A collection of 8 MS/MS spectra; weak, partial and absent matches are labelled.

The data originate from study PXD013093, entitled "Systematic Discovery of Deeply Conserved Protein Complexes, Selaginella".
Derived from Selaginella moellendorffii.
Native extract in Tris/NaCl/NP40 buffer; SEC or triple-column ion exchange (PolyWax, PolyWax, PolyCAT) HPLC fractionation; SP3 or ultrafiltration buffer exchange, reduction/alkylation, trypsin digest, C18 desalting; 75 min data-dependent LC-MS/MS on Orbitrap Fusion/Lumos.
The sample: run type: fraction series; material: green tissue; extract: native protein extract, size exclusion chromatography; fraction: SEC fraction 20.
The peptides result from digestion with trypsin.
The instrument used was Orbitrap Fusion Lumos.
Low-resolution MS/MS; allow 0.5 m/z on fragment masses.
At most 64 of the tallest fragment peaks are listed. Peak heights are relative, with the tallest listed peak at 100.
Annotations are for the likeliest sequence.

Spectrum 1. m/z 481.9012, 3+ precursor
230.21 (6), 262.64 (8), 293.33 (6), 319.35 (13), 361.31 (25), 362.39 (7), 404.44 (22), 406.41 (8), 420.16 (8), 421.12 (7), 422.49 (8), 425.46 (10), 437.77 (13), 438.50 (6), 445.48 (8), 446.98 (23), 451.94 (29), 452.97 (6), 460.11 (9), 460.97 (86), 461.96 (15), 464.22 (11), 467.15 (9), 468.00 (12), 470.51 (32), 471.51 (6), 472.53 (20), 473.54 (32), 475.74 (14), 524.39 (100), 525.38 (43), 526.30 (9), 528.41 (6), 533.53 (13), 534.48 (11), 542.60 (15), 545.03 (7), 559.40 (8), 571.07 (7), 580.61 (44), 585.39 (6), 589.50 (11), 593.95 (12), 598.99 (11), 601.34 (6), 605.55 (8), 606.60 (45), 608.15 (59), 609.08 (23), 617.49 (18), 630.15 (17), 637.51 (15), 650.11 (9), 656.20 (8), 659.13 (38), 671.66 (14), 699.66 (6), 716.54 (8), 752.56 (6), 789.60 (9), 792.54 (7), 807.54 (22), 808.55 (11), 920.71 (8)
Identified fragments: 361.31 y2, 524.39 y3, 637.51 y4, 319.35 y4²⁺, 752.56 y5, 608.15 y9²⁺, 230.21 b2, 605.55 b5, 807.54 b7, 404.44 b7²⁺, 920.71 b8, 460.97 b8²⁺, 542.60 b9²⁺, 451.94 b8-H2O²⁺, 533.53 b9-H2O²⁺, 362.39 y2+i, 525.38 y3+i, 808.55 b7+i
First choice: TKYPDSDIYWR
Estimated probability: 99%
Other contenders: none found
Elemental formula: C67H94N16O20 | Calculated mass: 1442.6830 Da | Error: -0.9 ppm | Neutral mass: 1442.682 Da | Residues whose order the peaks leave open: T1-K2, Y3-D5, W10-R11

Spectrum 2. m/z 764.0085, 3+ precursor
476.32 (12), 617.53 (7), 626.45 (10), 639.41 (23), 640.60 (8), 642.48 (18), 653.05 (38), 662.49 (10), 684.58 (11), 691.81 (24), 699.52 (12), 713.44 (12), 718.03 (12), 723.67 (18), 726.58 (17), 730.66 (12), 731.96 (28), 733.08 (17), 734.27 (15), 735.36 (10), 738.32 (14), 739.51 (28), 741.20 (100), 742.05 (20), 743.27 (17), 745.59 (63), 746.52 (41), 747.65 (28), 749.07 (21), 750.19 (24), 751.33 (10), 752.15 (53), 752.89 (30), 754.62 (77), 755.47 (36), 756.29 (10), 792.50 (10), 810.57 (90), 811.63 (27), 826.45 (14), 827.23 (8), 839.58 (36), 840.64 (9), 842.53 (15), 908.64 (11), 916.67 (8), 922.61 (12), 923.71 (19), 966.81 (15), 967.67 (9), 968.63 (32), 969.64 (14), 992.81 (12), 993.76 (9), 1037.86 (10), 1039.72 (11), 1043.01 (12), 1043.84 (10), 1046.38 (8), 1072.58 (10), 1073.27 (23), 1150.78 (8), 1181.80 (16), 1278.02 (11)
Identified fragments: 476.32 y4, 639.41 y5, 839.58 y7, 968.63 y8, 1039.72 y9, 741.20 y14²⁺, 1046.38 y22²⁺, 739.51 b9, 810.57 b10, 1150.78 b14, 626.45 b15²⁺, 726.58 b17²⁺, 826.45 b19²⁺, 792.50 b10-H2O, 617.53 b15-H2O²⁺, 653.05 b16-H2O²⁺, 640.60 y5+i, 811.63 b10+i, 840.64 y7+i, 969.64 y8+i
First choice: QAPPSGGGSAPGGETAEAEYDDVK
Estimated probability: 90%
Other contenders: none found
Elemental formula: C95H144N26O40 | Calculated mass: 2289.0033 Da | Error: +0.2 ppm | Neutral mass: 2289.004 Da | Residues whose order the peaks leave open: Q1-A2, P3-S9, P11-E14, A18-E19, D21-K24

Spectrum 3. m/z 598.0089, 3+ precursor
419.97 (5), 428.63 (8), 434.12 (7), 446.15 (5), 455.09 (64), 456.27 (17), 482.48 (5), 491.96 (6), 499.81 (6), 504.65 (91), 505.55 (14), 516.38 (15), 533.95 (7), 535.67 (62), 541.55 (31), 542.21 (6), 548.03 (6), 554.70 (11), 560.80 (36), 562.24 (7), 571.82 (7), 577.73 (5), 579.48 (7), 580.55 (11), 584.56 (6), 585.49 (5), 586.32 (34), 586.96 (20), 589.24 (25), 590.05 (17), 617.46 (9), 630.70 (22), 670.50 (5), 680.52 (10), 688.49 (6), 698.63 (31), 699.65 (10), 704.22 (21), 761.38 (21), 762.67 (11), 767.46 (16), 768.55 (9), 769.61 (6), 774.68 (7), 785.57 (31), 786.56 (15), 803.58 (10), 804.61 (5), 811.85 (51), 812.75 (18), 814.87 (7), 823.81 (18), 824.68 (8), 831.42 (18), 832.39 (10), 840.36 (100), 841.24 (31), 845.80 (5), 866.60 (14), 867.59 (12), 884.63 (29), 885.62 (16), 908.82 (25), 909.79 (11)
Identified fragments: 584.56 y5, 698.63 y6, 908.82 y8, 455.09 y8²⁺, 504.65 y9²⁺, 562.24 y10²⁺, 630.70 y11²⁺, 704.22 y12²⁺, 761.38 y13²⁺, 541.55 y14³⁺, 840.36 y15²⁺, 560.80 y15³⁺, 670.50 b6, 785.57 b7, 884.63 b8, 548.03 b10²⁺, 823.81 b15²⁺, 516.38 b5-NH3, 866.60 b8-H2O, 811.85 y14²⁺ or y7, 699.65 y6+i, 786.56 b7+i, 885.62 b8+i, 909.79 y8+i
First choice: IGTNFHDVPINKPIVK
Estimated probability: 99%
Other contenders: none found
Elemental formula: C83H134N22O22 | Calculated mass: 1791.0043 Da | Error: +0.3 ppm | Neutral mass: 1791.005 Da | Residues whose order the peaks leave open: P9-I10, K12-V15

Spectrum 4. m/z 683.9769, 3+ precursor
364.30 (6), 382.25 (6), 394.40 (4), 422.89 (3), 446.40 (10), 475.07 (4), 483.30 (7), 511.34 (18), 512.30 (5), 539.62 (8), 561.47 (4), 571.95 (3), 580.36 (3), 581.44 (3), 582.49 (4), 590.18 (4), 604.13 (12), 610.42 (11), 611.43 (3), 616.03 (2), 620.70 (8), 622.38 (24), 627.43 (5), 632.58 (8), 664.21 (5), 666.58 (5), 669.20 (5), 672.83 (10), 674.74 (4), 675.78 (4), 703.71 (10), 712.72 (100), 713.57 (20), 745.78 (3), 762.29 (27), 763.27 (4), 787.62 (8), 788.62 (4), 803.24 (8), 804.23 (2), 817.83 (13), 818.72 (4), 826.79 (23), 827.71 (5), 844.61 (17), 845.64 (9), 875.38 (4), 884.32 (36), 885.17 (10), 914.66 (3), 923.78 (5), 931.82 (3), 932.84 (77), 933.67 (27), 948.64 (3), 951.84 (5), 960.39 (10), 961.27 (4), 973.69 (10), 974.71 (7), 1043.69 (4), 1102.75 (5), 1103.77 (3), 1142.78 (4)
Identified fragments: 446.40 y4, 561.47 y5, 787.62 y7, 844.61 y8, 973.69 y9, 1102.75 y10, 620.70 y11²⁺, 664.21 y12²⁺, 712.72 y13²⁺, 762.29 y14²⁺, 826.79 y15²⁺, 884.32 y16²⁺, 932.84 y17²⁺, 622.38 y17³⁺, 627.43 b5, 948.64 b8, 539.62 b9²⁺, 604.13 b10²⁺, 632.58 b11²⁺, 803.24 b14²⁺, 703.71 y13-H2O²⁺, 788.62 y7+i, 845.64 y8+i, 974.71 y9+i, 1103.77 y10+i
First choice: WPDEVPSHEEGPEDGTIR
Estimated probability: 99%
Other contenders: none found
Elemental formula: C88H128N24O33 | Calculated mass: 2048.9076 Da | Error: +0.6 ppm | Neutral mass: 2048.909 Da | Residues whose order the peaks leave open: P12-E13, G15-R18

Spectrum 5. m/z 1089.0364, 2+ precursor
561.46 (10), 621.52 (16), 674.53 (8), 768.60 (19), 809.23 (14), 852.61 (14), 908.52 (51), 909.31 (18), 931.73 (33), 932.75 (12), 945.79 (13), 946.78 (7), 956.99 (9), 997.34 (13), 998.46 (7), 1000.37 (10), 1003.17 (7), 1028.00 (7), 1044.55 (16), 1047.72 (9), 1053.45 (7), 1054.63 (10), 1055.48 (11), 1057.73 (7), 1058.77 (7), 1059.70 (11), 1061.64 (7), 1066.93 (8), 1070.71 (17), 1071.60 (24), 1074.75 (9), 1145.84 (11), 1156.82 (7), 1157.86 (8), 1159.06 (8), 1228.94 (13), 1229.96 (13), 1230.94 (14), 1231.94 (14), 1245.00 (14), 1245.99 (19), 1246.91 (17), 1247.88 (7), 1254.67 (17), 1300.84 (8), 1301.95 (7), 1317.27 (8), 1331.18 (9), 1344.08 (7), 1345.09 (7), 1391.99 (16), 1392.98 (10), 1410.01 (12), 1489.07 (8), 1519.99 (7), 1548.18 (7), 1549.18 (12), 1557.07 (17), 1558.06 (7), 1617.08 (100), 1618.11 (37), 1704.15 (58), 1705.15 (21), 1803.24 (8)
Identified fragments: 621.52 y5, 931.73 y7, 1145.84 y9, 1391.99 y11, 1519.99 y13, 1617.08 y14, 809.23 y14²⁺, 1704.15 y15, 852.61 y15²⁺, 1803.24 y16, 561.46 b5, 1410.01 b13, 1557.07 b14, 1228.94 b12-H2O, 1229.96 b12-NH3, 768.60 y6 or b8-H2O, 932.75 y7+i, 1558.06 b14+i, 1618.11 y14+i, 1705.15 y15+i
First choice: FNIVSPGADMTIYFPFTEK
Estimated probability: 99%
Other contenders: none found
Elemental formula: C103H149N21O29S | Calculated mass: 2176.0551 Da | Error: +1.5 ppm | Neutral mass: 2176.058 Da | Residues whose order the peaks leave open: F1-I3, G7-A8, D9-M10, T11-I12, P15-K19

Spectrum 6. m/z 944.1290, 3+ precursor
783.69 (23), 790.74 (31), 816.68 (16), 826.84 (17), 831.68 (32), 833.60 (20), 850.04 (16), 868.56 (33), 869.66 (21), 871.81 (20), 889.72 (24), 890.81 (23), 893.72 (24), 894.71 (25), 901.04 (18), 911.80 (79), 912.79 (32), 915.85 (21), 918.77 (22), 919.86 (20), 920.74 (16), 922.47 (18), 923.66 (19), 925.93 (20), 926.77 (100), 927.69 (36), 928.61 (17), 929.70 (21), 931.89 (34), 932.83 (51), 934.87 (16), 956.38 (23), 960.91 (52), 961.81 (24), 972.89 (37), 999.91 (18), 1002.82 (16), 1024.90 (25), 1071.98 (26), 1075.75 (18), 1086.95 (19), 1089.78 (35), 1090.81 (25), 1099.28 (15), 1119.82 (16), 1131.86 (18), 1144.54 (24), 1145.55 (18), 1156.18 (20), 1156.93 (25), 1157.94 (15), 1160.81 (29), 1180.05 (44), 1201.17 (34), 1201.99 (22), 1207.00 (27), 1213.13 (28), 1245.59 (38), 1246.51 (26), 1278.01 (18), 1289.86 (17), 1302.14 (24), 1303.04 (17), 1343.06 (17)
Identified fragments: 926.77 y8, 1089.78 y9, 1160.81 y10, 1289.86 y11, 960.91 y16²⁺, 1024.90 y17²⁺, 1131.86 y19²⁺, 1245.59 y22²⁺, 783.69 b9, 911.80 b10, 871.81 b17²⁺, 1343.06 b25²⁺, 893.72 b10-H2O, 894.71 b10-NH3, 1119.82 b12-H2O, 972.89 b19-H2O²⁺, 912.79 b10+i, 927.69 y8+i, 1090.81 y9+i
First choice: GVAIGNGLTQPEIQYEAYGDYALEMK
Estimated probability: 90%
Other contenders: none found
Elemental formula: C126H192N30O42S | Calculated mass: 2829.3531 Da | Error: +4.3 ppm | Neutral mass: 2829.365 Da | Residues whose order the peaks leave open: G1-I4, G5-G7, L8-T9, P11-Y15, G19-M25

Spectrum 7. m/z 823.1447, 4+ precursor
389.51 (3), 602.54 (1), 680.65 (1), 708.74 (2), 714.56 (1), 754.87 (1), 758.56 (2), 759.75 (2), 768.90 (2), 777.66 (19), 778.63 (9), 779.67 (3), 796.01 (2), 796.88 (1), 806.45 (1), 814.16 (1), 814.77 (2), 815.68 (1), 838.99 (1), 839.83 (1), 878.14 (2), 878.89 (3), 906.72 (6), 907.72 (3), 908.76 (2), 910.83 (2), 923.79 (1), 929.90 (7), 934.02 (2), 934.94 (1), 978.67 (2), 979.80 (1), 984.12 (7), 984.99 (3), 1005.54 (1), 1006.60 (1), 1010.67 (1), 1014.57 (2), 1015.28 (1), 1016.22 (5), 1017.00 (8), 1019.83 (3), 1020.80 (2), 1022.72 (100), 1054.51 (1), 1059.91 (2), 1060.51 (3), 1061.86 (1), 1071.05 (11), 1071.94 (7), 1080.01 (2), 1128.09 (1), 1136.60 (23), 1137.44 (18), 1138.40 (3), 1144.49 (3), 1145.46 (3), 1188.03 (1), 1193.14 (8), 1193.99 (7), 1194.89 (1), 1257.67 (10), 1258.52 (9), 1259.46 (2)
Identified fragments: 777.66 y7, 878.14 y16²⁺, 778.63 y7+i
First choice: LIDYGFHAPTM(+15.99)SWPVHGTLMIEPTESESK
Estimated probability: 70%
Other contenders: LIDYGFHAPTMSWPVHGTLM(+15.99)IEPTESESK, 20%
Neutral mass: 3288.550 Da

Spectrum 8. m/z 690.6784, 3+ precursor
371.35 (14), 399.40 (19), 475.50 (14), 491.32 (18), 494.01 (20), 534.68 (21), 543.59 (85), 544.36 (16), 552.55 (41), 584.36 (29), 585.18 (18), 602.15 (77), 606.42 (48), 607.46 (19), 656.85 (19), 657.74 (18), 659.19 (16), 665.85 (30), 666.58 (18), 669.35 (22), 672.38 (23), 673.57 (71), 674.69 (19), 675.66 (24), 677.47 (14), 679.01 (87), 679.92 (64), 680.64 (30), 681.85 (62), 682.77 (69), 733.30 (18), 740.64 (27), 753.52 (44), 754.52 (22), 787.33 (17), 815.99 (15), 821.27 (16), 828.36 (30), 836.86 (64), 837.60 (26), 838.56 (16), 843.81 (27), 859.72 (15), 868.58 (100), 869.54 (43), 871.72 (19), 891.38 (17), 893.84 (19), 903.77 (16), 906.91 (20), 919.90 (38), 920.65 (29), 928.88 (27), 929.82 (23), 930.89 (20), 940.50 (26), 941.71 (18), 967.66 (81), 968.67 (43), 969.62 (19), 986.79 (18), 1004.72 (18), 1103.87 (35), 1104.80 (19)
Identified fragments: 491.32 y4, 606.42 y5, 753.52 y6, 868.58 y7, 967.66 y8, 584.36 y10²⁺, 836.86 y14²⁺, 928.88 y16²⁺, 399.40 b4, 740.64 b7, 903.77 b8, 1004.72 b9, 1103.87 b10, 552.55 b10²⁺, 602.15 b11²⁺, 733.30 b13²⁺, 891.38 b16²⁺, 494.01 b9-H2O²⁺, 543.59 b10-H2O²⁺, 607.46 y5+i, 754.52 y6+i, 869.54 y7+i, 968.67 y8+i, 1104.80 b10+i
First choice: LTALPLMYTVVDFDNSDR
Estimated probability: 99%
Other contenders: none found
Elemental formula: C92H144N22O30S | Calculated mass: 2069.0139 Da | Error: -0.3 ppm | Neutral mass: 2069.013 Da | Residues whose order the peaks leave open: L1-T2, A3-L4, P5-M7, N15-S16, D17-R18